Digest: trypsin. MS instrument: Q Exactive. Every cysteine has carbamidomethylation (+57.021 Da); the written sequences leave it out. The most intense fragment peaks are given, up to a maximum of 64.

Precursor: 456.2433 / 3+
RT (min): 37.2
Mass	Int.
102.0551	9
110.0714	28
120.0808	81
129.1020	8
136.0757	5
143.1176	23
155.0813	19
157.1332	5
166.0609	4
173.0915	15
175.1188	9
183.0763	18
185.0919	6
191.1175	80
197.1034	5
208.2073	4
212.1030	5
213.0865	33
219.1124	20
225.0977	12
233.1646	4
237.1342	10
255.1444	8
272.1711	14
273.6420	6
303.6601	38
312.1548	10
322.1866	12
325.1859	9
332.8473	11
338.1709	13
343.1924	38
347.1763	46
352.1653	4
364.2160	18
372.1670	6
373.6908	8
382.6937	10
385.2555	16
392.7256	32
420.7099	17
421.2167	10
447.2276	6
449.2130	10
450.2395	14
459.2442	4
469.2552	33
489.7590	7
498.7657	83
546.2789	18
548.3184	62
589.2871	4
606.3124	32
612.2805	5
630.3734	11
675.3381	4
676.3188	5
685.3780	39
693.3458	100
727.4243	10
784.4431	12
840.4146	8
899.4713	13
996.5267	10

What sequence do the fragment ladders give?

The precursor, m/z 456.2433 with charge state 3+, has neutral mass 1365.708 Da.

y ladder, starting at 19.018 for water plus a proton, read from the C-terminus:
y1 175.1188: +156.1010 = R
y2 272.1711: +97.0523 = P
y3 385.2555: +113.0844 = L/I
y4 548.3184: +163.0629 = Y
y5 685.3780: +137.0596 = H
y6 784.4431: +99.0651 = V
y7 899.4713: +115.0282 = D
y8 996.5267: +97.0554 = P
From the last y ion to the whole peptide (MH+): 370.19 = an unassigned stretch

What the steps support is [370.19 Da]PDVHYLPR; they leave the rest open. L = Leu or Ile.

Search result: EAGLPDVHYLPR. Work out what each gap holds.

EAGL weighs 370.185, for the gap of 370.19.
Calculated mass 1365.704 Da; observed 1365.708 Da.

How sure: 99%
Assigned peaks: 102.06 [a1], 110.07 [immonium H], 136.08 [immonium Y], 173.09 [a2], 175.12 [y1], 183.08 [b2-H2O], 255.14 [y2-NH3], 272.17 [y2], 312.15 [internal-PDV], 343.19 [y5(2+)], 385.26 [y3], 392.73 [y6(2+)], 449.21 [internal-PDVH], 450.24 [y7(2+)], 489.76 [y8-H2O(2+)], 498.77 [y8(2+)], 548.32 [y4], 612.28 [internal-PDVHY], 685.38 [y5], 784.44 [y6], 899.47 [y7], 996.53 [y8]
Looks chimeric with: AFSHFRF/2 at m/z 456.23, with 219.11 [b2], 322.19 [y2], 469.26 [y3], 606.31 [y4], 693.35 [y5], 840.41 [y6]